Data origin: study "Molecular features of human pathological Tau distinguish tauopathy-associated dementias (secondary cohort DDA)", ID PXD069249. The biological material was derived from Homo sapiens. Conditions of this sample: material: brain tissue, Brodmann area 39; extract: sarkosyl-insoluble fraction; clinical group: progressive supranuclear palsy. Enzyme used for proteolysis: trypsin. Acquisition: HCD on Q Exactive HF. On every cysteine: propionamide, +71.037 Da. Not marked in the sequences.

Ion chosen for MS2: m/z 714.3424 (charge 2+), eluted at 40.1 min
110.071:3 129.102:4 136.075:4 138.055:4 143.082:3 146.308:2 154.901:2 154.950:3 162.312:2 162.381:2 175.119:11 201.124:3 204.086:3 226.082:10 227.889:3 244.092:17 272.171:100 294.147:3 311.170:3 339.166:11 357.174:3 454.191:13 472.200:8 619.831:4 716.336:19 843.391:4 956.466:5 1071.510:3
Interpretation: ENIDLQPGSSDPR
Estimated confidence: 99%
Formula: C58H94N18O24 | Calculated monoisotopic mass: 1426.6688 Da | Precursor mass error: +1.0 ppm | Bond coverage: 6 of 12 | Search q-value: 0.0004 | Protein's organism: Homo sapiens | Precursor neutral mass: 1426.670 Da | Order taken from the database: E1-N2, Q6-D11
Assigned peaks:
175.119	y1
226.082	b2-H2O
244.092	b2
272.171	y2
339.166	b3-H2O
357.174	b3
454.191	b4-H2O
472.200	b4
843.391	y8
956.466	y9
1071.510	y10